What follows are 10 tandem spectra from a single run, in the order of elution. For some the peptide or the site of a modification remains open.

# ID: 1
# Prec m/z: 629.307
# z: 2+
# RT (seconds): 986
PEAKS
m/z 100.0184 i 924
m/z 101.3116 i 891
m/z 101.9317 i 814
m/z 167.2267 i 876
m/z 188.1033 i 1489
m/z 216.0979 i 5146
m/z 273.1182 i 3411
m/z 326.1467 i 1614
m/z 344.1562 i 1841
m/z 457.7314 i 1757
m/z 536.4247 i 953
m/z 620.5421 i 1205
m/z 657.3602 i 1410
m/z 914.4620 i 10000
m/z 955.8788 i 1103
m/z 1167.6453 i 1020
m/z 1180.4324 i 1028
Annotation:
mz,ion
188.10,a2
216.10,b2
273.12,b3
326.15,b4-H2O
344.16,b4
457.73,y7^2
914.46,y7
Putative IDs: {"[+43.0058]-ATGALYDYVNK": "unlikely, 35%", "another sequence or form": "likely, 65%"}
Neutral mass: 1256.599 Da

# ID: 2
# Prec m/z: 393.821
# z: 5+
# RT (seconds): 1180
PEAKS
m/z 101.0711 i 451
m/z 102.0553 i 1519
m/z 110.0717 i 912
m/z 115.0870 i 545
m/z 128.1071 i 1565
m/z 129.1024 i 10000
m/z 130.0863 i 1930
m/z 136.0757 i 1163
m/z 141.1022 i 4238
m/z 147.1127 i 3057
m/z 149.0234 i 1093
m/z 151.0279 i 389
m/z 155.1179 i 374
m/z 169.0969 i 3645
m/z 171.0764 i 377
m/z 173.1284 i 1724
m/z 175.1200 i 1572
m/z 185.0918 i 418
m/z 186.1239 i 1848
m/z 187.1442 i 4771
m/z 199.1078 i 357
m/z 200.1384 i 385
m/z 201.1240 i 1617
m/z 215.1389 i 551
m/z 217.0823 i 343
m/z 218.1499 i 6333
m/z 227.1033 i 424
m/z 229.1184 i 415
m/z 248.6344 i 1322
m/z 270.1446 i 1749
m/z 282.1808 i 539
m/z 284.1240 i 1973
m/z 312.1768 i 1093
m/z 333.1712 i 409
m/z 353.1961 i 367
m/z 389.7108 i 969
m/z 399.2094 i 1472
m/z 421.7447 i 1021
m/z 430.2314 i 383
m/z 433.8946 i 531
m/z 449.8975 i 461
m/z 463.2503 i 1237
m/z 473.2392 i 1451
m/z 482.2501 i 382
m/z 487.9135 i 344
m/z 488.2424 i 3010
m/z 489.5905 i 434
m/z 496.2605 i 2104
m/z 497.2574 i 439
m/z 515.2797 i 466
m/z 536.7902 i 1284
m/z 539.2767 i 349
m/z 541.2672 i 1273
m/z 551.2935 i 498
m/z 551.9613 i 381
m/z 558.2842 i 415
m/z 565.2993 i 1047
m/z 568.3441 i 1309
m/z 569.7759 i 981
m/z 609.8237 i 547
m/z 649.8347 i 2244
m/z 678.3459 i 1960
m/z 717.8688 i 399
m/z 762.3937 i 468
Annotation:
mz,ion
101.07,immonium Q
102.06,immonium E
129.10,y1-H2O
130.09,y1-NH3
147.11,y1
173.13,a2
200.14,y2-H2O
201.12,b2
218.15,y2
333.17,y3
421.74,y7^2
536.79,y9^2
541.27,y5-NH3
551.29,y14^3
558.28,y5
678.35,y11^2
762.39,y13^2
Putative IDs: {"VTIKPAPE[+57.0215]TEKRPQDAK": "unlikely, 20%", "VTIKPAPETEK[+57.0215]RPQDAK": "unlikely, 20%", "VTIKPAPETE[+57.0215]KRPQDAK": "unlikely, 15%", "VTIK[+57.0215]PAPETEKRPQDAK": "unlikely, 15%", "another sequence or form": "unlikely, 30%"}
The doubt is over which residue is modified.
Neutral mass: 1964.069 Da

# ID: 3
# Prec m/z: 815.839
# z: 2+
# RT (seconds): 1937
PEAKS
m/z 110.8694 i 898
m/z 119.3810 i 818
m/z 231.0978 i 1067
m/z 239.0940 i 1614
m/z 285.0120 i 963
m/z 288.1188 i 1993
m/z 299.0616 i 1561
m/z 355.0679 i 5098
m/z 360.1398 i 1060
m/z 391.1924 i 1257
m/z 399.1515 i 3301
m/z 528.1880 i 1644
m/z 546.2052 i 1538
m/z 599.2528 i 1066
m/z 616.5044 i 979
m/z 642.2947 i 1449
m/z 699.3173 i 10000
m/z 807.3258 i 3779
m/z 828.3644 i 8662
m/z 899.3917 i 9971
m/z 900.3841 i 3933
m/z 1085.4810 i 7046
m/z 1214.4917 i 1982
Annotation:
mz,ion
231.10,int. TE
288.12,b3
360.14,int. TEE
391.19,y3
399.15,b4-H2O
528.19,b5-H2O
546.21,b5
599.25,y11-NH3^2
642.29,y6
699.32,y7
807.33,p-NH3^2
828.36,y8
899.39,y9
1085.48,y10
Putative IDs: {"ADTEEWAEGGGHSRE": "confident, 99%"}
Neutral mass: 1629.663 Da

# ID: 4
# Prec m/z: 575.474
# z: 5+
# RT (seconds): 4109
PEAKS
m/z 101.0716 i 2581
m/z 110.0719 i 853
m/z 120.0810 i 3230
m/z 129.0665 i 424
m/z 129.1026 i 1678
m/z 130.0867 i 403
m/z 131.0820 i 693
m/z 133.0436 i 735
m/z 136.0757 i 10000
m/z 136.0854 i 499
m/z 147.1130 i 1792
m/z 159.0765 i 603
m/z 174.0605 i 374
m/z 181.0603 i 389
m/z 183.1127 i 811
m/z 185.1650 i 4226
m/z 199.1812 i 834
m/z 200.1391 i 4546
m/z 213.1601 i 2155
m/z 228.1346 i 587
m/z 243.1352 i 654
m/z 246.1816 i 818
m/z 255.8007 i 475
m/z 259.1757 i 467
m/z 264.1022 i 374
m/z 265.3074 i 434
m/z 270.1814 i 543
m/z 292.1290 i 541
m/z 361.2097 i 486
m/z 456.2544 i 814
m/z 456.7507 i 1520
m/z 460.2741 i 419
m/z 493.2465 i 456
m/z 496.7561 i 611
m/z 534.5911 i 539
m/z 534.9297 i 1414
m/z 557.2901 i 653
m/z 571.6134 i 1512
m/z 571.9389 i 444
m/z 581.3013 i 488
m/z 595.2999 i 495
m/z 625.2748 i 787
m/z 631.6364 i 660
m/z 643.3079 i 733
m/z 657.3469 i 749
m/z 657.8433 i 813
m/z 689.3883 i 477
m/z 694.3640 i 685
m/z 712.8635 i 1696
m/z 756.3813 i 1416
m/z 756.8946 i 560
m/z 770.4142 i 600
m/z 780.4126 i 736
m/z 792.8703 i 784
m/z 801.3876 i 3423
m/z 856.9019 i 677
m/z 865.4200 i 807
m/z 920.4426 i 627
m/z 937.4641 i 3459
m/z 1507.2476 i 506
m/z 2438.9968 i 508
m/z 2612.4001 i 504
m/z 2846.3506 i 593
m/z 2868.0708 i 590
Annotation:
mz,ion
101.07,immonium Q
110.07,immonium H
120.08,immonium F
129.07,int. AG
129.10,y1-H2O
130.09,y1-NH3
133.04,immonium C(cam)
136.08,immonium Y
147.11,y1
200.14,a2
228.13,b2
259.18,y4^2
292.13,int. YQ
534.59,y14^3
534.93,y14^3+i
557.29,y10^2
625.27,int. PHDAGF
631.64,y16^3
657.35,y12^2
657.84,y12^2+i
712.86,y13-NH3^2
792.87,y14-NH3^2
801.39,y14^2
856.90,y15-NH3^2
865.42,y15^2
Putative IDs: {"NLQPHDAGFYQC[+57.0215]QSLHGSEADTLRK with an M+1 precursor": "probable, 90%"}
Neutral mass: 2872.334 Da (M+1 peak)

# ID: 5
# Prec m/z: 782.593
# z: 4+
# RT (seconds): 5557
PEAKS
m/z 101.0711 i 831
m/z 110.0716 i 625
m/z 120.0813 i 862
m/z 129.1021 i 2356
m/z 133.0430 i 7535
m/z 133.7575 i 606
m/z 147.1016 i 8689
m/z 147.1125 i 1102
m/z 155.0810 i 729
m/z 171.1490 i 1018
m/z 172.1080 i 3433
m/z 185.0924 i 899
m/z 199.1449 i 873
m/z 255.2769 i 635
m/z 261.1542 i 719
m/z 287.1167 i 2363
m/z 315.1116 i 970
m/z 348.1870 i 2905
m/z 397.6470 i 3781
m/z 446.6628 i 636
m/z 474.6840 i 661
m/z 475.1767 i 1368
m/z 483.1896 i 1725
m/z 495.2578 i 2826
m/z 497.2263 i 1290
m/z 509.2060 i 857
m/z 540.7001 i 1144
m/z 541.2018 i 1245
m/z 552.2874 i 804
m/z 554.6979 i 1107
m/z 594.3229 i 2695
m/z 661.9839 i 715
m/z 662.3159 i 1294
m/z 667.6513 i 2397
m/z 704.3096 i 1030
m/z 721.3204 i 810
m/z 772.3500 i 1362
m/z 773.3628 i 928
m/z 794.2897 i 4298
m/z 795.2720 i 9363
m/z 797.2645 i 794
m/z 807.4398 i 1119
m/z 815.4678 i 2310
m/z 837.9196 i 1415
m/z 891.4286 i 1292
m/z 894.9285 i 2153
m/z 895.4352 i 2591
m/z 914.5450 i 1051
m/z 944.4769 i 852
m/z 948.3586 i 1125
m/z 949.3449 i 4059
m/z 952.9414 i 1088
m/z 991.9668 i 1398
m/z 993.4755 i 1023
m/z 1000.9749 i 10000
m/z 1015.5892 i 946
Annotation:
mz,ion
101.07,a1
110.07,immonium H
120.08,immonium F
129.10,y1-H2O
133.04,immonium C(cam)
147.11,y1
155.08,int. PG
171.15,int. VV-CO
199.14,int. VV
261.15,y2
315.11,int. PGC[+57.0215]
348.19,y3
397.65,b7-H2O^2
446.66,b8-NH3^2
474.68,b9-H2O^2
475.18,b9-NH3^2
495.26,y4
554.70,b10-H2O^2
594.32,y5
667.65,y17^3
772.35,y20^3
794.29,b7-H2O
795.27,b7-NH3
807.44,y7
894.93,y15^2
895.44,y15^2+i
948.36,b9-H2O
949.34,b9-NH3
991.97,y17-H2O^2
1000.97,y17^2
Putative IDs: {"QPC[+57.0215]HSSDPGC[+57.0215]PDDGRYQFNTNVVFSNK with an M+1 precursor": "probable, 90%"}
Species: Macaca mulatta | Neutral mass: 3126.343 Da (M+1 peak)

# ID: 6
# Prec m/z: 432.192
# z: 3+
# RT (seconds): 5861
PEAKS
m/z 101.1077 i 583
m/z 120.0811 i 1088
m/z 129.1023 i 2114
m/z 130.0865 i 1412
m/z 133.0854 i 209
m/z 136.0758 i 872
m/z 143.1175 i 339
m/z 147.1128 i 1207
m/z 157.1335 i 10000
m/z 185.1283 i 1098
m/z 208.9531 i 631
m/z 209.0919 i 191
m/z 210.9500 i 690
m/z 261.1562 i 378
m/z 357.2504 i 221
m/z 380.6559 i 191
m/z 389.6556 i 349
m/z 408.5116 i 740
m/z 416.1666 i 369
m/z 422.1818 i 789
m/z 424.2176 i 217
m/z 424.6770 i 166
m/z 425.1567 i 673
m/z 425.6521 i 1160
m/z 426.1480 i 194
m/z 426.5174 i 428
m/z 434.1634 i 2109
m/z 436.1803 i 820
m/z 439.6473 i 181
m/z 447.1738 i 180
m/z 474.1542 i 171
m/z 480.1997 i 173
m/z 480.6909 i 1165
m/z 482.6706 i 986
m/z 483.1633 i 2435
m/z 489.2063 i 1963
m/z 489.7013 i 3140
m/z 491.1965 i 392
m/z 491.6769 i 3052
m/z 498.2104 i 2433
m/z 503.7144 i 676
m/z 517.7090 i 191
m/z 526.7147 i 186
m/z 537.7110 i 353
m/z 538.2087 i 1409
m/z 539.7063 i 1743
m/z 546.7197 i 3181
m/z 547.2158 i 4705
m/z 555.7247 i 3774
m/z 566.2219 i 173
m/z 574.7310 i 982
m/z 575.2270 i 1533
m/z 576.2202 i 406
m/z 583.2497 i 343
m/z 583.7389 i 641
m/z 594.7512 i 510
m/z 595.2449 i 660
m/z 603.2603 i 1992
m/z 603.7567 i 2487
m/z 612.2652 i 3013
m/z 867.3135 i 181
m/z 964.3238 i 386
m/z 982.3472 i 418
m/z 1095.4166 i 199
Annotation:
mz,ion
101.11,immonium K
120.08,immonium F
129.10,y1-H2O
130.09,y1-NH3
136.08,immonium Y
147.11,y1
157.13,a2
185.13,b2
261.16,y2
408.51,y10^3
416.17,y7-NH3^2
424.22,y3
424.68,y7^2
426.52,p-NH3^3
489.21,y8-H2O^2
489.70,y8-NH3^2
498.21,y8^2
546.72,y9-H2O^2
547.22,y9-NH3^2
555.72,y9^2
603.26,y10-H2O^2
603.76,y10-NH3^2
612.27,y10^2
Putative IDs: {"ALDFAVSEYNK + a calcium ion in place of two protons (+37.947 Da) (site open)": "probable, 90%"}
Species: Macaca mulatta | Neutral mass: 1293.554 Da

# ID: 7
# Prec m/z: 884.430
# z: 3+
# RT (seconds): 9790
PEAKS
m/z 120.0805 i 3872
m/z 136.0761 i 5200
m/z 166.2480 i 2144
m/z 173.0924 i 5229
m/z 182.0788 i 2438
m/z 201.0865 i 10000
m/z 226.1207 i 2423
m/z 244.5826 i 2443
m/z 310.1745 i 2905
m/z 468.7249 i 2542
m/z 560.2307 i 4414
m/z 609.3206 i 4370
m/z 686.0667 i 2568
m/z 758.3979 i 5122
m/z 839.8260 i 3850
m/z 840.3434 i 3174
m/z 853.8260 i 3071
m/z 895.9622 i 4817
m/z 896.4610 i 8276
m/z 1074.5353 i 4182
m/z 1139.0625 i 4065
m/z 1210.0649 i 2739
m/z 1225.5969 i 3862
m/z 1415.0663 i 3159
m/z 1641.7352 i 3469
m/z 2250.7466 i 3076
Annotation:
mz,ion
120.08,immonium F
173.09,a2
201.09,b2
758.40,y12^2
895.96,y14^2
896.46,y14^2+i
1074.54,y17^2
1225.60,y20^2
Putative IDs: {"AESSQDLEFQWLREETGQVLER with an M+1 precursor": "possible, 60%", "another sequence or form": "possible, 40%"}
Neutral mass: 2650.268 Da (M+1 peak)

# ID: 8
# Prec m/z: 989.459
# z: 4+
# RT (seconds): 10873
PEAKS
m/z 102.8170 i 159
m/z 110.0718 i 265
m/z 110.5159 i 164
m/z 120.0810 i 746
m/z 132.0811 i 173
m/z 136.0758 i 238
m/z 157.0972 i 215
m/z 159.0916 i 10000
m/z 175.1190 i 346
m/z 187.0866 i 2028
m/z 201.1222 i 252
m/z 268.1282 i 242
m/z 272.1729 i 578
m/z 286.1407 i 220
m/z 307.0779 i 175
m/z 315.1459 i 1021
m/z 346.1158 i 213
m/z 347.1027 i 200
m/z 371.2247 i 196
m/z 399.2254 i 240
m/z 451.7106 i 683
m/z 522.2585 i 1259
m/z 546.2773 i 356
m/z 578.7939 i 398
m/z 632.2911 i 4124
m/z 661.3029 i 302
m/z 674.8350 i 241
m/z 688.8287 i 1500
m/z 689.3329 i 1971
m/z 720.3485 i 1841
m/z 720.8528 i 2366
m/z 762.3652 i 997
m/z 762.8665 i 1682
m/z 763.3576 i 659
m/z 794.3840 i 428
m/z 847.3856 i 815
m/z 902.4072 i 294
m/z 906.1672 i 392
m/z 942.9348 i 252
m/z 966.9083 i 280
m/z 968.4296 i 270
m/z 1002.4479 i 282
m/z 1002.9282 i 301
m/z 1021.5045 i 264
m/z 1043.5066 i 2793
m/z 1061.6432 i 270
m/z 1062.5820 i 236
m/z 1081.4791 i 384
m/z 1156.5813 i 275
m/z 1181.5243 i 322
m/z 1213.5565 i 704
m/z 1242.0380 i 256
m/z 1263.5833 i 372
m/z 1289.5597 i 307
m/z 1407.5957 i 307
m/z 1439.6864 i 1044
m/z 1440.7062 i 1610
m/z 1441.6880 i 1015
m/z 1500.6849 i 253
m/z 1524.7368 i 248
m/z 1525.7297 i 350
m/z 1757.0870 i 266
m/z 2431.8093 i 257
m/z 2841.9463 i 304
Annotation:
mz,ion
110.07,immonium H
136.08,immonium Y
159.09,immonium W
175.12,y1
268.13,int. PST-H2O
286.14,int. PST
315.15,b3
346.12,int. C[+57.0215]AN
347.10,int. DC[+57.0215]A
399.23,int. PSTL
522.26,y8^2
546.28,y4
578.79,y9^2
661.30,y5
847.39,y6
1002.93,y18^2
1043.51,y8
1156.58,y9
1181.52,y32^3
1289.56,y23^2
1407.60,y25^2
1500.68,y13
Putative IDs: {"GAWPSTLLSVQHVLDC[+57.0215]ANAGSC[+57.0215]EGGN[+0.9840]DLPVWDYAHR with an M+1 precursor": "likely, 75%", "GAWPSTLLSVQHVLDC[+57.0215]AN[+0.9840]AGSC[+57.0215]EGGNDLPVWDYAHR with an M+1 precursor": "unlikely, 10%", "GAWPSTLLSVQHVLDC[+57.0215]ANAGSC[+57.0215]EGGNDLPVWDYAHR with an M+2 precursor": "unlikely, 5%"}
Deamidation and a 13C precursor both add about 1 Da.
Species: Macaca mulatta | Neutral mass: 3953.807 Da (M+1 peak)

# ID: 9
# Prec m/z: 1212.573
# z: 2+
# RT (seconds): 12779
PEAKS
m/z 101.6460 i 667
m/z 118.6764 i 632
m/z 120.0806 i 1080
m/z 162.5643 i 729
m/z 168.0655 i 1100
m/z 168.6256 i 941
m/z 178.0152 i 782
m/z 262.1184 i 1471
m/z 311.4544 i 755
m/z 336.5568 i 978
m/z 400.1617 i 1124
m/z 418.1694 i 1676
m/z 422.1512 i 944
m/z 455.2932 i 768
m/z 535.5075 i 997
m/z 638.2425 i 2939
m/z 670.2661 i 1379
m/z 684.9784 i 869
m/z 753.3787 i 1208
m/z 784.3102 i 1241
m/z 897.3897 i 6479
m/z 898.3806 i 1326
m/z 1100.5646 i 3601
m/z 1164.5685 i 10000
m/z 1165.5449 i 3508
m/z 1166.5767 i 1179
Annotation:
mz,ion
120.08,immonium F
262.12,b2
422.15,b3
638.24,b5-H2O
753.38,y7
784.31,b6
897.39,b7
1100.56,y10-CH4SO
1164.57,y10
Putative IDs: {"[+43.0058]-AFC[+57.0215]SFQIYTVPWQGTM[+15.9949]TLSK": "possible, 40%", "another sequence or form": "possible, 60%"}
Neutral mass: 2423.131 Da

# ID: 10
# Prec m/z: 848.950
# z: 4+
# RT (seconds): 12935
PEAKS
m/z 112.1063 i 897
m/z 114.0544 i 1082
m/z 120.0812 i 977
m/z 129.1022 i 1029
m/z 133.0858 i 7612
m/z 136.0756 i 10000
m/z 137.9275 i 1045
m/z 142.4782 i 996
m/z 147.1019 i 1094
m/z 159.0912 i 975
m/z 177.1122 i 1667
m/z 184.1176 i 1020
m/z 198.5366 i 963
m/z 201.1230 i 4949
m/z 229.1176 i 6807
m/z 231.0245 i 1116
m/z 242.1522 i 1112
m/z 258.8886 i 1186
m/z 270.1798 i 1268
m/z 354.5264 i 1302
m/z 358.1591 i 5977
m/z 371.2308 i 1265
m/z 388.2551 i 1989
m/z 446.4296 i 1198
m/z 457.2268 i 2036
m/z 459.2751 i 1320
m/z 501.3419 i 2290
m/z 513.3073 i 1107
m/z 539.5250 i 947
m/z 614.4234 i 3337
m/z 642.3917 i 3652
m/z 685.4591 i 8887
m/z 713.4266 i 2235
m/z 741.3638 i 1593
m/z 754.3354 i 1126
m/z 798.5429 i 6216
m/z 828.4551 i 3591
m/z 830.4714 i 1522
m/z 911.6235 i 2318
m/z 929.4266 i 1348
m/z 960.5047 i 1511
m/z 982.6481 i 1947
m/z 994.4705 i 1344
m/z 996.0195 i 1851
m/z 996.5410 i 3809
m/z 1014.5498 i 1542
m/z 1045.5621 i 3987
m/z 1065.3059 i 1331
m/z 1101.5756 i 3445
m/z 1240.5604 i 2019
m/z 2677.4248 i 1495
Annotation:
mz,ion
114.05,b2-NH3^2
129.10,y1-H2O
136.08,immonium Y
159.09,immonium W
371.23,y3-NH3
388.26,y3
457.23,int. NRW
501.34,y4
614.42,y5
685.46,y6
741.36,b12^2
798.54,y7
911.62,y8
982.65,y9
1240.56,b10
Putative IDs: {"DKNRWEEPGQQLYNVEATSYALLALLQLK with an M+2 precursor": "likely, 80%", "DKNRWEEPGQQLYN[+0.9840]VEATSYALLALLQLK with an M+1 precursor": "unlikely, 10%"}
Deamidation and a 13C precursor both add about 1 Da.
Neutral mass: 3391.771 Da (M+2 peak)

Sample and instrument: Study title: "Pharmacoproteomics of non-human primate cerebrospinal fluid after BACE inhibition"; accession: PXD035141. Biological source: Macaca mulatta. Sample conditions: material: cerebrospinal fluid. Digestion: trypsin. Instrument: Q Exactive (fragmentation by HCD).